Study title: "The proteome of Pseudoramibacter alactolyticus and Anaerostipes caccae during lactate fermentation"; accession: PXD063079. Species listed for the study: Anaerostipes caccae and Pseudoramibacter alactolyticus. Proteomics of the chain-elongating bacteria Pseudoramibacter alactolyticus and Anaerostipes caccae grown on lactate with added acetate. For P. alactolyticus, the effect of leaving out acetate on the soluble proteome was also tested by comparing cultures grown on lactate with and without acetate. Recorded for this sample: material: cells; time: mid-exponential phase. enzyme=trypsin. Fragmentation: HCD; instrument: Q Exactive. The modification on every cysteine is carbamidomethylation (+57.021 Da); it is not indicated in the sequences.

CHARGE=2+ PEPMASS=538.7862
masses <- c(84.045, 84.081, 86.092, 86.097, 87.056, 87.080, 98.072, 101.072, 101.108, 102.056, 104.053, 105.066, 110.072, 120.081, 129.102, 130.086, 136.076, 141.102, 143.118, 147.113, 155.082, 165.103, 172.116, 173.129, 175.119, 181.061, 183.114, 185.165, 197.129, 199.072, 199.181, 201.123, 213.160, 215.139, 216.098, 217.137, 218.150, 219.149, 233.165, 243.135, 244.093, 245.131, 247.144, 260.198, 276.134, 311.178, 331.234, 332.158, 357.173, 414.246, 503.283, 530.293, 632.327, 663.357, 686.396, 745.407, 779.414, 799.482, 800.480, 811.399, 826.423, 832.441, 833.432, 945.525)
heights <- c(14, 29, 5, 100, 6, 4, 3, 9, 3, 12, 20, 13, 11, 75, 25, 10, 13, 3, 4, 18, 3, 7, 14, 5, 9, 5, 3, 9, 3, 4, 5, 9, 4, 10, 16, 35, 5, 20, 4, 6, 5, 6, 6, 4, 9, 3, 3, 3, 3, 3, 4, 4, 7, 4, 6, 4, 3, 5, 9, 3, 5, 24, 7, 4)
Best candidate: MLSLENELK (prob. 0.99)
Chemical formula: C46H81N11O16S
Theoretical neutral mass: 1075.5583 Da
Mass error: -0.5 ppm
Protein match: IMP cyclohydrolase-like protein (ANACAC_02684, B0MGH1)
Neutral mass: 1075.558 Da
Stretches of unproven order: N6-E7
Peak identities:
immonium E-H2O	84.045
immonium K-NH3	84.081
immonium L/I	86.097
immonium N	87.056
immonium K	101.108
immonium E	102.056
immonium M	104.053
y(1)-H2O	129.102
y(1)-NH3	130.086
y(1)	147.113
a(2)	217.137
b(2)	245.131
y(2)	260.198
y(4)	503.283
y(5)	632.327
y(6)	745.407
y(7)	832.441
y(8)	945.525